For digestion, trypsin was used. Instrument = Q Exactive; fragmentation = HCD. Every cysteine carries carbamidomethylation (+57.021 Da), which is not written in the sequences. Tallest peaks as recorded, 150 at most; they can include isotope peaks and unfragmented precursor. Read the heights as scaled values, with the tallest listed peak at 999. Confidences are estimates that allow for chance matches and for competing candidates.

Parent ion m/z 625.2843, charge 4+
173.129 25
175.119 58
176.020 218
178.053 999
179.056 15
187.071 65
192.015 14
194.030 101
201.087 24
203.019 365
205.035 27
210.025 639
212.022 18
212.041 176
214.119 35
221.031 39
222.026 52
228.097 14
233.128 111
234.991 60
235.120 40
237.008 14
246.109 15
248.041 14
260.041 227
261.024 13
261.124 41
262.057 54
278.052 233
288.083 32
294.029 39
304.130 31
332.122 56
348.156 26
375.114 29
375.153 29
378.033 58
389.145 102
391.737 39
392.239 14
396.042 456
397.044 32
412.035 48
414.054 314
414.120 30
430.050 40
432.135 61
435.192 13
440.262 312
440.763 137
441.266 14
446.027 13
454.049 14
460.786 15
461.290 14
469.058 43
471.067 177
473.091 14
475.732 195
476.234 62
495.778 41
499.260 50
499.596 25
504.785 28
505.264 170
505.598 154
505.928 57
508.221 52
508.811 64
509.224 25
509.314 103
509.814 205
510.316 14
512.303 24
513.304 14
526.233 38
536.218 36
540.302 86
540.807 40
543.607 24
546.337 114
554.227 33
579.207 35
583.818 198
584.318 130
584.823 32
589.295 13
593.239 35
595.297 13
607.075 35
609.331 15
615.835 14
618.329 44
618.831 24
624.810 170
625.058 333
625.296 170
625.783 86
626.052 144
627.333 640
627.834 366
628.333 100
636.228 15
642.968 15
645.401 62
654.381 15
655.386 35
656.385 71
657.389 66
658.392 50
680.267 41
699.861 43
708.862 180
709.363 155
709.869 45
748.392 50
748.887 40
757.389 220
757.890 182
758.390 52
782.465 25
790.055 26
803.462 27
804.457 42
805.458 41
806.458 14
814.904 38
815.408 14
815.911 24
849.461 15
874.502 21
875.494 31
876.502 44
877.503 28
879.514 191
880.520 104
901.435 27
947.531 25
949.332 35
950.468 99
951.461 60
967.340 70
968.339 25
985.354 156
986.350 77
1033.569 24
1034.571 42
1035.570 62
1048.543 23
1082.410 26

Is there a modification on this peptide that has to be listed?
No, none.

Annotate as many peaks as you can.
- 175.12: y1
- 187.07: b2
- 228.10: internal SSA-18
- 246.11: internal SSA
- 288.08: internal GDD
- 332.12: b3-18
- 348.16: internal PYS
- 375.11: internal SGDD
- 375.15: internal SSAE
- 389.15: b4-18
- 391.74: y7^2+
- 392.24: y7^2+ isotope
- 440.26: y8^2+
- 440.76: y8^2+ isotope
- 441.27: y8^2+ 2nd isotope
- 495.78: y9-18^2+
- 504.79: y9^2+
- 505.26: y14^3+
- 505.60: y14^3+ isotope
- 505.93: y14^3+ 2nd isotope
- 526.23: a5
- 536.22: b5-18
- 540.30: y10^2+
- 540.81: y10^2+ isotope
- 543.61: y15^3+
- 546.34: y5
- 554.23: b5
- 583.82: y11^2+
- 584.32: y11^2+ isotope
- 584.82: y11^2+ 2nd isotope
- 593.24: b6-18
- 618.33: y12-18^2+
- 618.83: y12-18^2+ isotope
- 627.33: y12^2+
- 627.83: y12^2+ isotope
- 628.33: y12^2+ 2nd isotope
- 645.40: y6
- 680.27: b7-18
- 699.86: y13-18^2+
- 708.86: y13^2+
- 709.36: y13^2+ isotope
- 709.87: y13^2+ 2nd isotope
- 748.39: y14-18^2+
- 748.89: y14-18^2+ isotope
- 757.39: y14^2+
- 757.89: y14^2+ isotope
- 758.39: y14^2+ 2nd isotope
- 782.47: y7
- 814.90: y15^2+
- 815.41: y15^2+ isotope
- 815.91: y15^2+ 2nd isotope
- 879.51: y8
- 880.52: y8 isotope
- 967.34: b10-18
- 968.34: b10-18 isotope
- 985.35: b10
- 986.35: b10 isotope
- 1082.41: b11

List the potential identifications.
EGYGFGSGDDPYSSAEPHVSGVKR
Confidence: near certain
Also possible: none in contention

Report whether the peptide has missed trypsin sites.
Total missed: 1 (after K23).

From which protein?
Transcription intermediary factor 1-beta (TRIM28, Q13263), residues 447 to 470.

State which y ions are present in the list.
y1, y5, y6, y7, y8, y9, y10, y11, y12, y13, y14 and y15.